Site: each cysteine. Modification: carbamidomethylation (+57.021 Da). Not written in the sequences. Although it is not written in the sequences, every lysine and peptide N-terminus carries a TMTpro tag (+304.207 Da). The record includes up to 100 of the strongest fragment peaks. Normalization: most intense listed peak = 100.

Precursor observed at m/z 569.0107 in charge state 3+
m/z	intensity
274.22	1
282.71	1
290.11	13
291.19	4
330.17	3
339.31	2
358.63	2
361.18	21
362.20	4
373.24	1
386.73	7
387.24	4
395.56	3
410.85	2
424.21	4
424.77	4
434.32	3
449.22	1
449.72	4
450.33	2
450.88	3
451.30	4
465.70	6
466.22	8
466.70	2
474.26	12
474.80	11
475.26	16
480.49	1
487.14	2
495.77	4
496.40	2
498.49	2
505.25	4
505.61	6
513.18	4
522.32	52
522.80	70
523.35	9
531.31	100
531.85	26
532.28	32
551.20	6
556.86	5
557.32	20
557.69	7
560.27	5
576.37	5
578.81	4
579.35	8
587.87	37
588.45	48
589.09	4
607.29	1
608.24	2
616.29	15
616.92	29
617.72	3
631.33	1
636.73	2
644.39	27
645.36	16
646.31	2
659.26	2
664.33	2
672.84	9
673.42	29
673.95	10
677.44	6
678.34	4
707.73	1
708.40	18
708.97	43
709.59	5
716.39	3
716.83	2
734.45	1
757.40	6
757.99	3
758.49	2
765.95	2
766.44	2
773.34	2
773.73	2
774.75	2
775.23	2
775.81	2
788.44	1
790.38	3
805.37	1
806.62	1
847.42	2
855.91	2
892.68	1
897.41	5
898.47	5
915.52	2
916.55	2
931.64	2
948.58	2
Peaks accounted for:
y2 290.11
y3 361.18
y3+i 362.20
y4 474.26
b7^2 475.26
b2 505.25
b8-H2O^2 522.32
y5 531.31
b3 576.37
b9^2 587.87
b10^2 616.29
y6 644.39
b11^2 673.42
b4 677.44
b12^2 708.40
y9 915.52
Possible sequences:
1. SLATLGTLLGLADR: almost certain
Modifications: only the fixed ones
Formula: C69[13C]7H134N18[15N]2O23
Calculated monoisotopic mass: 1704.0106 Da
Precursor error: -0.2 ppm
Bond coverage: 10 of 13
Protein: 5-methyltetrahydropteroyltriglutamate--homocysteine methyltransferase (metE, A0A291QLD3)
Location: 315-328
Precursor neutral mass: 1704.010 Da
Residues the ladder does not order: S1-L2, G6-T7, D13-R14

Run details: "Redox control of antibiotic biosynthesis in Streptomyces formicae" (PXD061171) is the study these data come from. Sample source (organism): Streptomyces formicae. Experimental condition: material: whole-cell biomass; medium: SFM agar; time: 5 days growth. Proteins were subjected to digestion with trypsin. Instrument: Orbitrap Eclipse; fragmentation: CID. Fragments were measured at unit resolution, so match them within 0.5 m/z.